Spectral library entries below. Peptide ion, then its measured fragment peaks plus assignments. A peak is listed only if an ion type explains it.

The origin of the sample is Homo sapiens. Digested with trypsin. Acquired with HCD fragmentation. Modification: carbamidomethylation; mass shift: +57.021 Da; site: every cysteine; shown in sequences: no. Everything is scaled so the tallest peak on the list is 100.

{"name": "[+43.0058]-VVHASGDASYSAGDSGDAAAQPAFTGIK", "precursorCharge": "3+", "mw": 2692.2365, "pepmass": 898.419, "ions": [[136.08,36,"imm. Y"],[143.08,12,"b_1"],[147.11,17,"y_1"],[242.15,13,"b_2"],[260.09,13,"int SGD"],[331.12,14,"int ASGD"],[418.27,17,"y_4"],[709.33,13,"b_7"],[733.42,100,"y_7"],[780.36,24,"b_8"],[845.85,12,"b_18^2+"],[861.48,22,"y_8"],[867.40,25,"b_9"],[932.52,54,"y_9"],[1003.56,42,"y_10"],[1012.45,23,"b_10-H2O"],[1030.45,16,"b_10"],[1074.59,14,"y_11"],[1117.49,17,"b_11"],[1188.53,20,"b_12"],[1246.64,13,"y_13"],[1247.65,14,"y_13 isotope"],[1360.57,13,"b_14"]]}
Assignment confidence: almost certain

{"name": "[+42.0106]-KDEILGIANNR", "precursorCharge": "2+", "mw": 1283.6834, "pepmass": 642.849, "ions": [[143.12,30,"a_1"],[175.12,46,"y_1"],[284.19,8,"int ILG"],[286.14,44,"b_2"],[355.23,10,"int LGIA"],[403.20,7,"y_3"],[415.18,82,"b_3"],[474.24,54,"y_4"],[500.27,21,"y_9^2+"],[510.25,7,"b_4-H2O"],[528.27,25,"b_4"],[587.32,20,"y_5"],[757.43,100,"y_7"],[870.51,25,"y_8"],[999.55,32,"y_9"],[1114.58,10,"y_10"]]}
Assignment confidence: highly likely